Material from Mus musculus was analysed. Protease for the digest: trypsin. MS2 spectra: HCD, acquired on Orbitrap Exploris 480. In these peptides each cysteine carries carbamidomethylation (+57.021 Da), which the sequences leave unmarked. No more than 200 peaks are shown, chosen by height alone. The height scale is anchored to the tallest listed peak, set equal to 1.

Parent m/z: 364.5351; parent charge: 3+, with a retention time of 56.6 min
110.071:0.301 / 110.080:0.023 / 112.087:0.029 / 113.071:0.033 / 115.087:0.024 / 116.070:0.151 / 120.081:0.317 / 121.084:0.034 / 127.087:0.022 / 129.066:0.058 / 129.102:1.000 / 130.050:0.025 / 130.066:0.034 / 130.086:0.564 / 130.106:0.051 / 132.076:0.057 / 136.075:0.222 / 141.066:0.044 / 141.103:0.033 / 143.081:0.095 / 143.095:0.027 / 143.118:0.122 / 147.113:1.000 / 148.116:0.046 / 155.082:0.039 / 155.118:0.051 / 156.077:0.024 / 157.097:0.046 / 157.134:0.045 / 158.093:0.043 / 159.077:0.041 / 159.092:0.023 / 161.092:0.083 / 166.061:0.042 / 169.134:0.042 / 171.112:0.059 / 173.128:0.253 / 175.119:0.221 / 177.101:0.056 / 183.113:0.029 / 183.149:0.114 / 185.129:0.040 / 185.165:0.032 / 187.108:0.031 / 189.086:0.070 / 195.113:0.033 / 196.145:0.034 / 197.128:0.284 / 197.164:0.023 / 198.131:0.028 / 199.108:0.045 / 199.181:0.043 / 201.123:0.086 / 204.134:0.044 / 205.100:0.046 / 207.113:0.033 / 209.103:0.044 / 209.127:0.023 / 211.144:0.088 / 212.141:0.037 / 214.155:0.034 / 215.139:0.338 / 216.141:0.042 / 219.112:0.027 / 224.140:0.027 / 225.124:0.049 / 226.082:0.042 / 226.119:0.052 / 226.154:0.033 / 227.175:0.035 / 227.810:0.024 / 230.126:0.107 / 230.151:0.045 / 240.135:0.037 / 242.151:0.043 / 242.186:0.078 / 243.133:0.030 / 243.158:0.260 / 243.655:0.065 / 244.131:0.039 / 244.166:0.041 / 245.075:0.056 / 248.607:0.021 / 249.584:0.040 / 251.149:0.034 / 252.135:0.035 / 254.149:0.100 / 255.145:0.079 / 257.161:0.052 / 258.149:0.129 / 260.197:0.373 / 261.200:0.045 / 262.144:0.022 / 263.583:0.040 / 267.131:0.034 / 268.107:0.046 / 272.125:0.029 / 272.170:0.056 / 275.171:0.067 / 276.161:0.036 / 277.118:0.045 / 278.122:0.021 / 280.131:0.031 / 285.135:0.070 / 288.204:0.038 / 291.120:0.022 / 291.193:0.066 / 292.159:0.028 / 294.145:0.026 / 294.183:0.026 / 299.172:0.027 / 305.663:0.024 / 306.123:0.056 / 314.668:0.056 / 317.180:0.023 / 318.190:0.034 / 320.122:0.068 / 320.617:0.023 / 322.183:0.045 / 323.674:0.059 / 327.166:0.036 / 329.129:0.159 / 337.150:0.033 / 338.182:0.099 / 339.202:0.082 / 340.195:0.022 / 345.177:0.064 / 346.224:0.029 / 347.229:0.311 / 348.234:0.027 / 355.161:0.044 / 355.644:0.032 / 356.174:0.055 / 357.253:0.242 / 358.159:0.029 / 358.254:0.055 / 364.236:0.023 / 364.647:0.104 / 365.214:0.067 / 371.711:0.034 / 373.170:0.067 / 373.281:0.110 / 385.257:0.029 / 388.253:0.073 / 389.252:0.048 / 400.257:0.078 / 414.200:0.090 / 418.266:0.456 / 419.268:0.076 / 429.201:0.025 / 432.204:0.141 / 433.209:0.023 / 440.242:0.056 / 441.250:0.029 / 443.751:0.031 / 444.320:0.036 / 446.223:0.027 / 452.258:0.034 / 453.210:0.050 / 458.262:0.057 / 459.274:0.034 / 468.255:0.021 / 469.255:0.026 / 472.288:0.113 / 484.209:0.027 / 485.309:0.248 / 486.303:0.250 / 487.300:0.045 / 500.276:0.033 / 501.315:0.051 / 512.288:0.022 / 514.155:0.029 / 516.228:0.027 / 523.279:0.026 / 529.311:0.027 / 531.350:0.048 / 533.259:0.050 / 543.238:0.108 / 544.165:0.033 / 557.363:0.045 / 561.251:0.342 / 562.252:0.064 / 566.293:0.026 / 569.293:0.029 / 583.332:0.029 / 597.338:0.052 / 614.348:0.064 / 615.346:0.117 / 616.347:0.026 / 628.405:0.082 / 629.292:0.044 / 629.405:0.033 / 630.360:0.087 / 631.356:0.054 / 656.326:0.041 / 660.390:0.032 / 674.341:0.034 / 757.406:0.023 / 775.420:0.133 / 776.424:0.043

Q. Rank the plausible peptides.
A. STKDELASLK
Estimated probability: 0.99
Alternatives: none close

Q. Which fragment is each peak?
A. {"129.102": "y1-H2O", "130.086": "y1-NH3", "147.113": "y1", "148.116": "y1 isotope", "159.092": "b3²⁺", "161.092": "a2", "189.086": "b2", "201.123": "y4-NH3²⁺", "242.186": "y2-H2O", "260.197": "y2", "261.200": "y2 isotope", "272.125": "b5-H2O²⁺", "299.172": "b3-H2O", "317.180": "b3", "322.183": "y6-NH3²⁺", "327.166": "internal TKD-H2O", "345.177": "internal TKD", "347.229": "y3", "348.234": "y3 isotope", "355.161": "internal KDE-H2O", "358.159": "internal DEL", "373.170": "internal KDE", "400.257": "y4-H2O", "414.200": "b4-H2O", "418.266": "y4", "419.268": "y4 isotope", "429.201": "internal DELA", "432.204": "b4", "433.209": "b4 isotope", "443.751": "y8-NH3²⁺", "452.258": "y8²⁺", "531.350": "y5", "533.259": "a5", "543.238": "b5-H2O", "561.251": "b5", "562.252": "b5 isotope", "656.326": "b6-H2O", "660.390": "y6", "674.341": "b6", "757.406": "y7-H2O", "775.420": "y7", "776.424": "y7 isotope"}

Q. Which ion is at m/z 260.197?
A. That's y2 at m/z 260.197, in other words the last 2 residues (LK), charge 1+.